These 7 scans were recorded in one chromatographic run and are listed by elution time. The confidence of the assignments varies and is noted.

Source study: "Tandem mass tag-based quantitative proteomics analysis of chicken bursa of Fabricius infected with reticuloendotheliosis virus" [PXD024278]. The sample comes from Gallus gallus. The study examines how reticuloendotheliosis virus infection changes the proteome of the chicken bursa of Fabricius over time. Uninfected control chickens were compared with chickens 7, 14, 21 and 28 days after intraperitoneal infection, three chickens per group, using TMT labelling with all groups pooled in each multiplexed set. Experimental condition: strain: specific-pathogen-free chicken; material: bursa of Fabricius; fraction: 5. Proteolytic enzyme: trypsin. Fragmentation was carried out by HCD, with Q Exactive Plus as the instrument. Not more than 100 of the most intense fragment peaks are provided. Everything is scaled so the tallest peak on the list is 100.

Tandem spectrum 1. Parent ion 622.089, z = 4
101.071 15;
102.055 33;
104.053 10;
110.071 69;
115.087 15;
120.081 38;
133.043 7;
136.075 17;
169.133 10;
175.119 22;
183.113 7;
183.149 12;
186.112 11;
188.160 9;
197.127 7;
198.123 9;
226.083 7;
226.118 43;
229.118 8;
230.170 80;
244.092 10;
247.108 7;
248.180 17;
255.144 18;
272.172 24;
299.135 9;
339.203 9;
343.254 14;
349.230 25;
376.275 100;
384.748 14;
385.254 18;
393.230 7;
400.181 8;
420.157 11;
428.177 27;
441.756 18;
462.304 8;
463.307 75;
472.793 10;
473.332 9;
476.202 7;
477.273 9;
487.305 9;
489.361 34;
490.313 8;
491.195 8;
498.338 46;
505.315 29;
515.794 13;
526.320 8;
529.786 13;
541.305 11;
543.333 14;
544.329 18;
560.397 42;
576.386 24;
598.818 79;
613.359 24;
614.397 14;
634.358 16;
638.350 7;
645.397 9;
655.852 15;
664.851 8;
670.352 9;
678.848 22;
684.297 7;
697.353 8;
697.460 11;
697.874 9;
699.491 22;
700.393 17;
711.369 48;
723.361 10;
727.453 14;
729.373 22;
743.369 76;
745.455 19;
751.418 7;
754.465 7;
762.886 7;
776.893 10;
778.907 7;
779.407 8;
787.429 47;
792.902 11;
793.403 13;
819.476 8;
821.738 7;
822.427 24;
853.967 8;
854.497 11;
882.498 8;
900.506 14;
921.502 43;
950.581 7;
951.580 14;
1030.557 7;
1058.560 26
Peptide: [TMT6plex]-YIC[Carbamidomethyl]GVVHPSNEVLSSDILPR as its M+1 isotope
Reliability: good
Cleavages seen: 15 of 19; Protein match: Integrator complex subunit 3 (INTS3, A0A8V1AI04); Residues whose order the peaks leave open: I2-G4, P8-N10
Fragment annotation: 175.119 (y1) | 272.172 (y2) | 385.254 (y3) | 498.338 (y4) | 613.359 (y5) | 700.393 (y6) | 787.429 (y7) | 900.506 (y8) | 393.230 (b1) | 723.361 (b4) | 822.427 (b5) | 921.502 (b6) | 1058.560 (b7) | 529.786 (b7++) | 678.848 (b10++) | 743.369 (b11++) | 792.902 (b12++) | 255.144 (y2-NH3) | 882.498 (y8-H2O) | 441.756 (y8-H2O++) | 638.350 (a3) | 299.135 (internal PSN) | 428.177 (internal PSNE) | 102.055 (immonium E) | 110.071 (immonium H) | 133.043 (immonium C(cam)) | 136.075 (immonium Y) | 230.170 (intact tag) | 793.403 (b12++ M+1)

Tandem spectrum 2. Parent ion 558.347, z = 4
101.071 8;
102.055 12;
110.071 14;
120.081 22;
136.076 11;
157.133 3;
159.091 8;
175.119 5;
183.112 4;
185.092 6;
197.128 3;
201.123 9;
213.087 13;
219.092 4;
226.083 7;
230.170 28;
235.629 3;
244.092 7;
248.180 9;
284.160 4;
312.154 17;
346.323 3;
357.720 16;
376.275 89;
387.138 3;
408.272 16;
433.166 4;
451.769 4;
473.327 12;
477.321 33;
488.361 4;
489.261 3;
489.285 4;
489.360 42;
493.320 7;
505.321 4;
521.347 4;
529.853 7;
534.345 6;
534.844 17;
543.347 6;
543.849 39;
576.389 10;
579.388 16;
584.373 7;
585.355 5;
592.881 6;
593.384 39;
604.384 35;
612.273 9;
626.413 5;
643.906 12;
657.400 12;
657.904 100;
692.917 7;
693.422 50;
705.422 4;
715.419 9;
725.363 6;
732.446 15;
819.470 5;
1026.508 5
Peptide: [TMT6plex]-IK[TMT6plex]DLGTVEALQN[Deamidated]LK[TMT6plex]
Reliability: good
Cleavages seen: 10 of 13; Residues whose order the peaks leave open: I1-D3, L4-G5
Fragment annotation: 376.275 (y1) | 489.360 (y2) | 604.384 (y3) | 732.446 (y4) | 408.272 (b3++) | 493.320 (b5++) | 543.849 (b6++) | 593.384 (b7++) | 657.904 (b8++) | 693.422 (b9++) | 715.419 (y4-NH3) | 534.844 (b6-H2O++) | 584.373 (b7-H2O++) | 183.112 (internal TV-H2O) | 201.123 (internal TV) | 244.092 (internal QN[Deamidated]) | 101.071 (immonium Q) | 102.055 (immonium E) | 230.170 (intact tag)

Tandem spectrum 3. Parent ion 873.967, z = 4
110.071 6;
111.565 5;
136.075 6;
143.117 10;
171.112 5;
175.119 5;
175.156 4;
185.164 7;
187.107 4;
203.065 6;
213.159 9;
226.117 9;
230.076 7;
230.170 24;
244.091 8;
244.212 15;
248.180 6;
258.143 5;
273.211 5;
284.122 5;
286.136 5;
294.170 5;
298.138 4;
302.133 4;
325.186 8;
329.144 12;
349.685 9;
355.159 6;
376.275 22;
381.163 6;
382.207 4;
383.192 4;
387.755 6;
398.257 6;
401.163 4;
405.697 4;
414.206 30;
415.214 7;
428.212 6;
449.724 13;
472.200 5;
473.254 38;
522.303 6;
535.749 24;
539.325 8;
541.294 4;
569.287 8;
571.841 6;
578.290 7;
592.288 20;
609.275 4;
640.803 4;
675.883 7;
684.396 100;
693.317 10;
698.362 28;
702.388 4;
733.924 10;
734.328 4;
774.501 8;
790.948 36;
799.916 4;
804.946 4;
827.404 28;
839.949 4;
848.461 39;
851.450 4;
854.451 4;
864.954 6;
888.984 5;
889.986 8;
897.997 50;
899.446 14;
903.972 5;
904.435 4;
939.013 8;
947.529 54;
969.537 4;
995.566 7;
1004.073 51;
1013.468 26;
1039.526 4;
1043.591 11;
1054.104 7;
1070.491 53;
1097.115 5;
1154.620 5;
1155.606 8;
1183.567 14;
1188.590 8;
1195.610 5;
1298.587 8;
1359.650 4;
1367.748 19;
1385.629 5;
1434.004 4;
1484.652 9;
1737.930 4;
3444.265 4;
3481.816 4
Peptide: [TMT6plex]-DQPQEADGIDSVIVVDNVPQVGPDRLEK[TMT6plex] as its M+2 isotope
Reliability: firm
Cleavages seen: 19 of 27; Protein match: Eukaryotic translation initiation factor 3 subunit B (EIF3B, A0A8V0ZC55); Residues whose order the peaks leave open: D1-Q2, P3-Q4, A6-D7, P19-Q20, G22-D24, R25-E27
Fragment annotation: 376.275 (y1) | 774.501 (y4) | 387.755 (y4++) | 1043.591 (y7) | 522.303 (y7++) | 571.841 (y8++) | 684.396 (y10++) | 733.924 (y11++) | 790.948 (y12++) | 848.461 (y13++) | 897.997 (y14++) | 947.529 (y15++) | 1004.073 (y16++) | 1097.115 (y18++) | 1154.620 (y19++) | 473.254 (b2) | 698.362 (b4) | 827.404 (b5) | 1013.468 (b7) | 1070.491 (b8) | 1183.567 (b9) | 1298.587 (b10) | 1385.629 (b11) | 969.537 (y6-NH3) | 675.883 (y10-NH3++) | 839.949 (y13-NH3++) | 888.984 (y14-H2O++) | 939.013 (y15-NH3++) | 995.566 (y16-NH3++) | 143.117 (internal GI-CO) | 171.112 (internal GI) | 185.164 (internal VI-CO) | 187.107 (internal SV) | 203.065 (internal DS) | 213.159 (internal VI) | 226.117 (internal QP) | 230.076 (internal DN) | 244.091 (internal ADG) | 284.122 (internal DSV-H2O) | 286.136 (internal DGI) | 302.133 (internal DSV) | 325.186 (internal VPQ) | 329.144 (internal QEA) | 355.159 (internal PQE) | 382.207 (internal PQVG) | 401.163 (internal DGID) | 415.214 (internal IDSV) | 428.212 (internal VVDN) | 230.170 (intact tag)

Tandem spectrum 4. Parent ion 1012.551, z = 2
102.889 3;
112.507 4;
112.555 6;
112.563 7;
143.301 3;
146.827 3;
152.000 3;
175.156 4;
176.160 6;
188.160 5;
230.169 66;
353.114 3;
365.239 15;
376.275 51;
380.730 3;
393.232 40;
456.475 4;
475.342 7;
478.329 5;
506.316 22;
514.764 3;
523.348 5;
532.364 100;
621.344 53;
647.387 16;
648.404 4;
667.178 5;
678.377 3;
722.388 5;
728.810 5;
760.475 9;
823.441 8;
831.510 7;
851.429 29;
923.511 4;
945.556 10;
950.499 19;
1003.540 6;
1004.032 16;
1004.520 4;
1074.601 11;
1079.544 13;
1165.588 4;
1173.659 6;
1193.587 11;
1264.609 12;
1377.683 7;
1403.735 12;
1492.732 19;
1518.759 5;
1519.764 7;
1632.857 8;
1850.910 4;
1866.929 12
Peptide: [TMT6plex]-YIDTEVENAIN[Deamidated]GVK[TMT6plex]
Reliability: firm
Cleavages seen: 13 of 13; Residues whose order the peaks leave open: none
Fragment annotation: 376.275 (y1) | 475.342 (y2) | 532.364 (y3) | 647.387 (y4) | 760.475 (y5) | 831.510 (y6) | 945.556 (y7) | 1074.601 (y8) | 1173.659 (y9) | 1403.735 (y11) | 1518.759 (y12) | 393.232 (b1) | 506.316 (b2) | 621.344 (b3) | 722.388 (b4) | 851.429 (b5) | 950.499 (b6) | 1079.544 (b7) | 1193.587 (b8) | 1264.609 (b9) | 1377.683 (b10) | 1492.732 (b11) | 365.239 (a1) | 478.329 (a2) | 823.441 (a5) | 1165.588 (a8) | 1003.540 (parent-H2O++) | 1004.032 (parent-NH3++) | 230.169 (intact tag) | 1519.764 (y12 M+1)

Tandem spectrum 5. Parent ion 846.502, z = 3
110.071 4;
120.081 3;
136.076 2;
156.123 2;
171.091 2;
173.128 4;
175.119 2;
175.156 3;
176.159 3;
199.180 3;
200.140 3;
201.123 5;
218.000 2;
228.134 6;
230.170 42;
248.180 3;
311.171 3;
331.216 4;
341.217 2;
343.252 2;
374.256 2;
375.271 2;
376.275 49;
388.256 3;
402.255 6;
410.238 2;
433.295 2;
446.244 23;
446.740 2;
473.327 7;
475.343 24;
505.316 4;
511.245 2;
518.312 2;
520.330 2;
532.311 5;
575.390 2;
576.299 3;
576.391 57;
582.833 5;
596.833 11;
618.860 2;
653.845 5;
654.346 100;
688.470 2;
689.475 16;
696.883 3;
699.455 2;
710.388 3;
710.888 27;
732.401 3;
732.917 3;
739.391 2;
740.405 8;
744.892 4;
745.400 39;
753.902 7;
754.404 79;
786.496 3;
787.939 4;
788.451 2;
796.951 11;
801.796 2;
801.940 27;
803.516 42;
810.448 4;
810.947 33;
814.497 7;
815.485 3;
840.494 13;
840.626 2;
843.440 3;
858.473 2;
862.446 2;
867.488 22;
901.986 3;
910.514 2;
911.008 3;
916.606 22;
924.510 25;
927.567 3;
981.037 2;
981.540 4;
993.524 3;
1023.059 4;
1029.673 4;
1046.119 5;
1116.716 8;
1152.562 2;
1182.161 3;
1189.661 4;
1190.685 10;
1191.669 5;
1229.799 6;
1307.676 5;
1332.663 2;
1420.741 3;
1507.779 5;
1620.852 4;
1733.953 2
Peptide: [TMT6plex]-TDK[TMT6plex]PYEDISIINITVK[TMT6plex] as its M+1 isotope
Reliability: firm
Cleavages seen: 14 of 15; Protein match: peptidylprolyl isomerase (PPWD1, F1NAJ2); Residues whose order the peaks leave open: P4-Y5
Fragment annotation: 376.275 (y1) | 475.343 (y2) | 576.391 (y3) | 689.475 (y4) | 916.606 (y6) | 1116.716 (y8) | 1229.799 (y9) | 1046.119 (y14++) | 331.216 (b1) | 446.244 (b2) | 402.255 (b3++) | 532.311 (b5++) | 596.833 (b6++) | 1307.676 (b7) | 654.346 (b7++) | 710.888 (b8++) | 754.404 (b9++) | 810.947 (b10++) | 867.488 (b11++) | 924.510 (b12++) | 786.496 (y5-NH3) | 745.400 (b9-H2O++) | 801.940 (b10-H2O++) | 1023.059 (b14-NH3++) | 840.494 (parent-NH3+++) | 173.128 (internal IS-CO) | 200.140 (internal IN-CO) | 201.123 (internal IS) | 228.134 (internal IN) | 341.217 (internal IIN) | 136.076 (immonium Y) | 230.170 (intact tag)

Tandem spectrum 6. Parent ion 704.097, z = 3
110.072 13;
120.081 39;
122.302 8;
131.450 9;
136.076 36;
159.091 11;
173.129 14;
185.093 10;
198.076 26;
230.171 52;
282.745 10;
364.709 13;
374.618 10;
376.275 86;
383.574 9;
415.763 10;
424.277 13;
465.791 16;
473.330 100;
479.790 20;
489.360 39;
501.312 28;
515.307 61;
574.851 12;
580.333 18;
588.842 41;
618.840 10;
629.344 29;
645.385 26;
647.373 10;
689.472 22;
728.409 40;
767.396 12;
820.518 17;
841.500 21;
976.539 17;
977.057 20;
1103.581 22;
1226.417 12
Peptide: [TMT6plex]-K[TMT6plex]ENQAFLMSLLK[TMT6plex] as its M+1 isotope
Reliability: firm
Cleavages seen: 8 of 11; Residues whose order the peaks leave open: K1-N3, S9-L10
Fragment annotation: 376.275 (y1) | 489.360 (y2) | 689.472 (y4) | 820.518 (y5) | 415.763 (b3++) | 479.790 (b4++) | 515.307 (b5++) | 588.842 (b6++) | 645.385 (b7++) | 580.333 (b6-NH3++) | 120.081 (immonium F) | 230.171 (intact tag)

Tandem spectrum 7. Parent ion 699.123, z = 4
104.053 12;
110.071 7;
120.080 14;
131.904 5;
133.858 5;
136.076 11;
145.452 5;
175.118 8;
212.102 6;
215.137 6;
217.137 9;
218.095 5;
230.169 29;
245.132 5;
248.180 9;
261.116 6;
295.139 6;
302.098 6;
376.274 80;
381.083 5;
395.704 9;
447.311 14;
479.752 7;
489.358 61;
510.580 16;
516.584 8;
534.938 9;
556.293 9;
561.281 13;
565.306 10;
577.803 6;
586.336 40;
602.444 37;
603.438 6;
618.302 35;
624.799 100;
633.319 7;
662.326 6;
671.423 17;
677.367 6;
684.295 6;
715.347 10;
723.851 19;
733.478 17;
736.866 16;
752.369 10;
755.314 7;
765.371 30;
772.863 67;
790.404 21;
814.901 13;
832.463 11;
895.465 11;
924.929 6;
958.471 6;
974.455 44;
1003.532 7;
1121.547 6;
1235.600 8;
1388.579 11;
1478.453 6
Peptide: [TMT6plex]-YYPHPAYNPNTVAN[Deamidated]DIMLLK[TMT6plex]
Reliability: fair
Next best: [TMT6plex]-YYPHPAYNPN[Deamidated]TVANDIMLLK[TMT6plex] (speculative)
Protein match: Cathepsin G (CTSG, A0A8V1A7C1)
Fragment annotation, assuming the first: 376.274 (y1) | 489.358 (y2) | 602.444 (y3) | 733.478 (y4) | 556.293 (b2) | 790.404 (b4) | 395.704 (b4++) | 479.752 (b6++) | 1121.547 (b7) | 561.281 (b7++) | 1235.600 (b8) | 618.302 (b8++) | 723.851 (b10++) | 974.455 (b15++) | 765.371 (b11-H2O++) | 814.901 (b12-H2O++) | 212.102 (internal NP) | 217.137 (internal IM-CO) | 245.132 (internal IM) | 302.098 (internal AN[Deamidated]D) | 104.053 (immonium M) | 110.071 (immonium H) | 136.076 (immonium Y) | 230.169 (intact tag)